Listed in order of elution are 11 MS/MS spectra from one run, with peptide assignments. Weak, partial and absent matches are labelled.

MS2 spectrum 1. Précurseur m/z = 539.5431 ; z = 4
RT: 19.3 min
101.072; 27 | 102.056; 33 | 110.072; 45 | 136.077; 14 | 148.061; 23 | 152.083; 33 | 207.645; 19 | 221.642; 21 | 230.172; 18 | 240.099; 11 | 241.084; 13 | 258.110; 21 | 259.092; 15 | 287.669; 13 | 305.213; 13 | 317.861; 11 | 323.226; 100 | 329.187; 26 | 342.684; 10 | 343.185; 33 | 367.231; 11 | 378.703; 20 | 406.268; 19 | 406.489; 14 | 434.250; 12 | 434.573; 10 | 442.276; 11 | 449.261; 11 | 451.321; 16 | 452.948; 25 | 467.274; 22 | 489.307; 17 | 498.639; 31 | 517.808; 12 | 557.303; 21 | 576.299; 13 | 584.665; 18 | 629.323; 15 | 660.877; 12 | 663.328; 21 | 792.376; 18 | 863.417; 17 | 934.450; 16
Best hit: unassigned

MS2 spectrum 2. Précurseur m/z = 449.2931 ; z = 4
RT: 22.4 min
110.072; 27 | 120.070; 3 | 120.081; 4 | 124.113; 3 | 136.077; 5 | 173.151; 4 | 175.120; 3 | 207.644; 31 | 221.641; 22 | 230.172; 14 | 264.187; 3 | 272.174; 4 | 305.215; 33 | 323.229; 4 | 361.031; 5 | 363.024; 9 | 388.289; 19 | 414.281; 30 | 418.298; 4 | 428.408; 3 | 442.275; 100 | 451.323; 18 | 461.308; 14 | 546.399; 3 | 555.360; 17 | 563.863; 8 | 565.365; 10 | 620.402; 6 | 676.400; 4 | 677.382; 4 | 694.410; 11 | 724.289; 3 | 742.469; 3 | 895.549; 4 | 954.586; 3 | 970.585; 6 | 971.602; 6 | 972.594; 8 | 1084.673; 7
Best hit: (+304.21)-HIIK(+304.21)ENK(+304.21) (0.98)
Monoisotopic mass: 1793.1345 Da
Bond coverage: 6 of 6
Order not shown by the fragments: none
Peak assignments: 110.072 -> immonium H, 221.641 -> b1^2, 305.215 -> intact tag, 414.281 -> a1, 442.275 -> b1, 451.323 -> y1, 546.399 -> internal IK(+304.21), 555.360 -> b2, 563.863 -> y4^2, 565.365 -> y2, 620.402 -> y5^2, 676.400 -> y3-H2O, 677.382 -> y3-NH3, 694.410 -> y3

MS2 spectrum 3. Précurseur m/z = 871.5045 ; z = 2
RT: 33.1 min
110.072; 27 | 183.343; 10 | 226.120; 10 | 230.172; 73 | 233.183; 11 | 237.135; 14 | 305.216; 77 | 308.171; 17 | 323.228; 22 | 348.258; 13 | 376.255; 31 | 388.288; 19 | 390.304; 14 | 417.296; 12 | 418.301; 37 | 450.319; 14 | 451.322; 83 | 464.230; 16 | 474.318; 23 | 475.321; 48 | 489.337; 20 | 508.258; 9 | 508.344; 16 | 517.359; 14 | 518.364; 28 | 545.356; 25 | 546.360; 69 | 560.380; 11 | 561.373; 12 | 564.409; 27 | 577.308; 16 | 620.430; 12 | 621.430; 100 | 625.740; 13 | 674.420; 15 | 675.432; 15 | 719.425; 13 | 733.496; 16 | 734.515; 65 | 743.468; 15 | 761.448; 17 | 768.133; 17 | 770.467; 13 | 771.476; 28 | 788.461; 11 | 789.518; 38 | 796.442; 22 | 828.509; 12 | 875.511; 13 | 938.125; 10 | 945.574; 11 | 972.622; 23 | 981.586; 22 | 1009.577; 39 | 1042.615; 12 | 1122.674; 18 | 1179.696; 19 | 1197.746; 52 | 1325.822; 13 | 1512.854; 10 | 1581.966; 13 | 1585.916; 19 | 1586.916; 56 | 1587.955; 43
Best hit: no confident match
Several fragments fit a peptide of similar m/z: (+304.21)-LGAPQTHLGLK(+304.21) [z=2] - 451.322 -> y1, 475.321 -> b2, 546.360 -> b3, 621.430 -> y3, 734.515 -> y4, 972.622 -> y6, 1009.577 -> b7

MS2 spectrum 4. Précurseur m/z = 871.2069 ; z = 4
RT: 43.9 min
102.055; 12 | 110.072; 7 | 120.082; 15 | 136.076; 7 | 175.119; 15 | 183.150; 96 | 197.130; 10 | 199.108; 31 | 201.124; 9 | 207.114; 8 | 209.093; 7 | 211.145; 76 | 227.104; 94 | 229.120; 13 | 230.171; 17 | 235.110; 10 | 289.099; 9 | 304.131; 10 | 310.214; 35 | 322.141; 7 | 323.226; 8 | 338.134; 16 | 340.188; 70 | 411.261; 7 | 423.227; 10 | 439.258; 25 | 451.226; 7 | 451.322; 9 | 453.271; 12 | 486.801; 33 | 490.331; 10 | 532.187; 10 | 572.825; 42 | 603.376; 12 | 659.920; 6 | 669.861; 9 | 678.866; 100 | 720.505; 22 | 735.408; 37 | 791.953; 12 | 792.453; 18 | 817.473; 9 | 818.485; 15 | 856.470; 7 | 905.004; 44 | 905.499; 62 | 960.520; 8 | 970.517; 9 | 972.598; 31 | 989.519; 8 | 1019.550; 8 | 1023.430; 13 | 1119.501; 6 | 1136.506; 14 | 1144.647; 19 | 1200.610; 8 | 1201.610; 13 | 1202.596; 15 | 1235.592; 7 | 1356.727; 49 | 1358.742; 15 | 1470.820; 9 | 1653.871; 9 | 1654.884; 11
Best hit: (+304.21)-VTFTSGQRDPPYMVELDPVTSYRSK(+304.21) (0.20); or (+304.21)-VTFTSGQRDPPYMVELPDVTSYRSK(+304.21) (0.15)
The order of two neighbouring residues is in doubt.
Peak assignments, assuming the first: 120.082 -> immonium F, 136.076 -> immonium Y, 572.825 -> y7^2, 669.861 -> y9-H2O^2, 678.866 -> y9^2, 735.408 -> y10^2, 1144.647 -> y7, 1356.727 -> y9

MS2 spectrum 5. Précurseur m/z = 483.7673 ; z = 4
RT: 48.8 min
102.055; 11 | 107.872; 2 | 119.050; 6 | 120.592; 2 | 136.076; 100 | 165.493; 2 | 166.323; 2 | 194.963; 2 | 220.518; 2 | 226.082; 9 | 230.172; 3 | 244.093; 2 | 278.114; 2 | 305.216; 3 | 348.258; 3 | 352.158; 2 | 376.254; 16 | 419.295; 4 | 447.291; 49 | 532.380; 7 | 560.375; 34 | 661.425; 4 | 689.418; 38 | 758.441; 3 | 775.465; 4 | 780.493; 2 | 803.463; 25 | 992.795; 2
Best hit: unknown

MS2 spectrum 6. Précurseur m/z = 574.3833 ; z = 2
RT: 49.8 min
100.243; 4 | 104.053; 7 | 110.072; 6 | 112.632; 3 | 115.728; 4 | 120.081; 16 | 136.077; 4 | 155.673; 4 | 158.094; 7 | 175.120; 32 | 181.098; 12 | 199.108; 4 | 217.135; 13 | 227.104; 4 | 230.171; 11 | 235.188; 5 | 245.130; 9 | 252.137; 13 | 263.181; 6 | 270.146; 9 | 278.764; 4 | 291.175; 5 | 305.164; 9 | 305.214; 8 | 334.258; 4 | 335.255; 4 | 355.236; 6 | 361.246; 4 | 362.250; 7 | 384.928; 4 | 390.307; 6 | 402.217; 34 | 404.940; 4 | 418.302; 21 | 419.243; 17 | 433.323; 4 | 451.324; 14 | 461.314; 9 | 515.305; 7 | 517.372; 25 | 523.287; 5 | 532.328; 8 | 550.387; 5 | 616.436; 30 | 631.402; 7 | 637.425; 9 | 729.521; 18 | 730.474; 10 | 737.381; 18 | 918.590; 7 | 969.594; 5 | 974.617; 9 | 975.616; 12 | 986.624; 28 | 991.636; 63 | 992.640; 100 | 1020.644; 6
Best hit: (+304.21)-LVVLPFR (0.75)
Peak assignments: 120.081 -> immonium F, 158.094 -> y1-NH3, 175.120 -> y1, 305.164 -> y2-NH3, 305.214 -> intact tag, 390.307 -> a1, 402.217 -> y3-NH3, 418.302 -> b1, 419.243 -> y3, 515.305 -> y4-NH3, 517.372 -> b2, 532.328 -> y4, 616.436 -> b3, 631.402 -> y5, 729.521 -> b4, 730.474 -> y6

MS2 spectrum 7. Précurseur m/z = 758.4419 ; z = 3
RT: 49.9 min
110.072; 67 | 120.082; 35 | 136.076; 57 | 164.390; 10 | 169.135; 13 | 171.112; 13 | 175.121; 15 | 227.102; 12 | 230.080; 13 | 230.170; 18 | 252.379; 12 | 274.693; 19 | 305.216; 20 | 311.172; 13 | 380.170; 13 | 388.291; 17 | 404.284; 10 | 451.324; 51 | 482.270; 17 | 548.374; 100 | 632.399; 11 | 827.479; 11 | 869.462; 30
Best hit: not identified

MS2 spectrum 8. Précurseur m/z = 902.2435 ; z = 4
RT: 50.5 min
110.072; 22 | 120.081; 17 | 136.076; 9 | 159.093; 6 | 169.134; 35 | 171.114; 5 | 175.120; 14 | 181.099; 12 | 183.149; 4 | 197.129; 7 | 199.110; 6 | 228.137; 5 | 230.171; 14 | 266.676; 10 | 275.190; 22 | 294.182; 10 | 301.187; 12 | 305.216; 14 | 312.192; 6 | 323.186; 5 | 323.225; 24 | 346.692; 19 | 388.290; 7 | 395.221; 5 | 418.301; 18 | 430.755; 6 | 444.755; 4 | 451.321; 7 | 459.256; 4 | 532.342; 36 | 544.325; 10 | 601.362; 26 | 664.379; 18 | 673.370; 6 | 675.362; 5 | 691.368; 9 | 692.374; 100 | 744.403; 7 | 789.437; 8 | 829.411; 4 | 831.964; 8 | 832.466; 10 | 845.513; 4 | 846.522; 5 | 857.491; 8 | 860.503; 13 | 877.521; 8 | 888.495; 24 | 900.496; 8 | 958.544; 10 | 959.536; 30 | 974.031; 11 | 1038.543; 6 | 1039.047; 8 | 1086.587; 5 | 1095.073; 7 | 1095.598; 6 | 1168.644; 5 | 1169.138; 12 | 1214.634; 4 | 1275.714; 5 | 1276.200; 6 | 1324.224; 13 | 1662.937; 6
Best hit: (+304.21)-QVC(+57.02)PQPVLNDLMPDIAMGVSTLSLK(+304.21)DR (0.60)
Peak assignments: 175.120 -> y1, 305.216 -> intact tag, 532.342 -> b2, 664.379 -> a3, 692.374 -> b3, 789.437 -> b4, 1095.598 -> b7-H2O

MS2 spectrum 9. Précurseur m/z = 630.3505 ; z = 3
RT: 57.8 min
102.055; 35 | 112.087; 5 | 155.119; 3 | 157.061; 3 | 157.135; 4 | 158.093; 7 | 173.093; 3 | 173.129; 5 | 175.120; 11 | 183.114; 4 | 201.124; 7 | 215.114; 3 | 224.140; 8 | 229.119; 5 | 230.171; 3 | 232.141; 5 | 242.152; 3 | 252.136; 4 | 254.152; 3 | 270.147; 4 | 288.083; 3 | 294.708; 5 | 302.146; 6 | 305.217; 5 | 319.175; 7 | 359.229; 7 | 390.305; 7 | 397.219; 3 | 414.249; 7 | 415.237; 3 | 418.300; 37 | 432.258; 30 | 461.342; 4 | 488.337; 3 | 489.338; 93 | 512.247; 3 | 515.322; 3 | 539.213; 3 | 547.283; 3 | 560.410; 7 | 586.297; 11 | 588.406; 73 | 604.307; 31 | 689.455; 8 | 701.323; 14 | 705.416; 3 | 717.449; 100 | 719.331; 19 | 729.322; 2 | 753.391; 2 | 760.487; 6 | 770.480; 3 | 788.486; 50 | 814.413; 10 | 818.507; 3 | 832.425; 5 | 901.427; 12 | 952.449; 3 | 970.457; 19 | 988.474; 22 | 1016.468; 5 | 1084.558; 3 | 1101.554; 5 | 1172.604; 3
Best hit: not identified

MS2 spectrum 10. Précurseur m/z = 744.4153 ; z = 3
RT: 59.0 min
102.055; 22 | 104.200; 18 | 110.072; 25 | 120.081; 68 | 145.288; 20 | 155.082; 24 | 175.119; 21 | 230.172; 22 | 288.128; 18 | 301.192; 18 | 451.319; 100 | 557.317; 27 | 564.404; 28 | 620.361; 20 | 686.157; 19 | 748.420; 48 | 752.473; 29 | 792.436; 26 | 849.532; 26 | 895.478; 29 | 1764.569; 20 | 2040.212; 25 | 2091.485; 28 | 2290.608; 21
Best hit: unassigned

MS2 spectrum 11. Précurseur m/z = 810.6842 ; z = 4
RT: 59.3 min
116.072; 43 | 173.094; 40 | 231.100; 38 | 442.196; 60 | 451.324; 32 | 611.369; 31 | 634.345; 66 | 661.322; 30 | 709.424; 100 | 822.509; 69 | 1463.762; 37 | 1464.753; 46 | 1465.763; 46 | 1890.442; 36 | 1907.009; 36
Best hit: no reliable match

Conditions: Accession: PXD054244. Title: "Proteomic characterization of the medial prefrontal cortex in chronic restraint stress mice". The sample comes from Mus musculus. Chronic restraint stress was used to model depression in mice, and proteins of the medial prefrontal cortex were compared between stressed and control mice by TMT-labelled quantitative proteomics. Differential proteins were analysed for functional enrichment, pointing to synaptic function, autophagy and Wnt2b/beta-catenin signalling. For digestion, trypsin was used. Mass spectrometer: Orbitrap Fusion Lumos.